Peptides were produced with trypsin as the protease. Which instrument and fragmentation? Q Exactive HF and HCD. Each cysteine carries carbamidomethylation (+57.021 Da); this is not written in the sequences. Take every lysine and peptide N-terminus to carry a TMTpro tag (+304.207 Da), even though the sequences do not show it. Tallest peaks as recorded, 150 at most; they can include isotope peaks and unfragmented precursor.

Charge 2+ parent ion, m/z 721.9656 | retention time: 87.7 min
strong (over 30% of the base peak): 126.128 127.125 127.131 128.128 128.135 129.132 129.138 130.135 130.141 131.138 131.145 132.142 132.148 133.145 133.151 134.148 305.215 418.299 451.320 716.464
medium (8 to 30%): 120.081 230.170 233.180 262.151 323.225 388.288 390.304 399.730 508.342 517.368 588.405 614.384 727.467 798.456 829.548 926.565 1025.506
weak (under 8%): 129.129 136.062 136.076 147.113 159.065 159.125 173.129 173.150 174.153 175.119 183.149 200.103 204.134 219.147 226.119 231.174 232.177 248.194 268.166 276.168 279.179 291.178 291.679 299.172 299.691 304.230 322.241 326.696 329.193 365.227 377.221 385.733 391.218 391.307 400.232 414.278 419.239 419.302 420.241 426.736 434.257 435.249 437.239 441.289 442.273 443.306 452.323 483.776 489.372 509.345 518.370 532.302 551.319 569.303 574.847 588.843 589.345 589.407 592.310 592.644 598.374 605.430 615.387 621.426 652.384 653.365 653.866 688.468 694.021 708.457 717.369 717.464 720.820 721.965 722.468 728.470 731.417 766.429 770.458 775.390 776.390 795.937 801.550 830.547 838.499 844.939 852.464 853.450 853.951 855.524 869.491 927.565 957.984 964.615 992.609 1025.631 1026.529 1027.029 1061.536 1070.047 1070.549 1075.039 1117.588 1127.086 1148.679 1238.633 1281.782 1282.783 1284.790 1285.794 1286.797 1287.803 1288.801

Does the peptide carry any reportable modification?
No reportable modification.

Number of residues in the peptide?
Length: 7 residues.

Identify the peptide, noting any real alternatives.
  LVAQLYK (99%)

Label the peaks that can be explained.
126.128 reporter; 127.125 reporter; 127.131 reporter; 128.128 reporter; 128.135 reporter; 129.129 reporter; 129.132 reporter; 129.138 reporter; 130.135 reporter; 130.141 reporter; 131.138 reporter; 131.145 reporter; 132.142 reporter; 132.148 reporter; 133.145 reporter; 133.151 reporter; 134.148 reporter; 136.076 Y immonium; 299.172 internal-VAQ; 305.215 whole tag; 390.304 a_1; 391.307 a_1 M+1; 418.299 b_1; 419.302 b_1 M+1; 451.320 y_1; 452.323 y_1 M+1; 489.372 a_2; 517.368 b_2; 518.370 b_2 M+1; 588.405 b_3; 589.407 b_3 M+1; 614.384 y_2; 615.387 y_2 M+1; 688.468 a_4; 716.464 b_4; 717.464 b_4 M+1; 721.965 parent++; 722.468 parent++ M+1; 727.467 y_3; 728.470 y_3 M+1; 801.550 a_5; 829.548 b_5; 830.547 b_5 M+1; 838.499 y_4-NH3; 855.524 y_4; 926.565 y_5; 927.565 y_5 M+1; 964.615 a_6; 992.609 b_6; 1025.631 y_6

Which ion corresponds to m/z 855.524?
Assignment for m/z 855.524: y_4, i.e. the last 4 residues (QLYK), charge 1+.

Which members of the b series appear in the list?
b1, b2, b3, b4, b5 and b6.

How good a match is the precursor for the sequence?
The theoretical m/z is 721.9650, which gives an error of +0.9 ppm.

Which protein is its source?
Citrate synthase, mitochondrial (Cs, Q9CZU6), residues 376 to 382.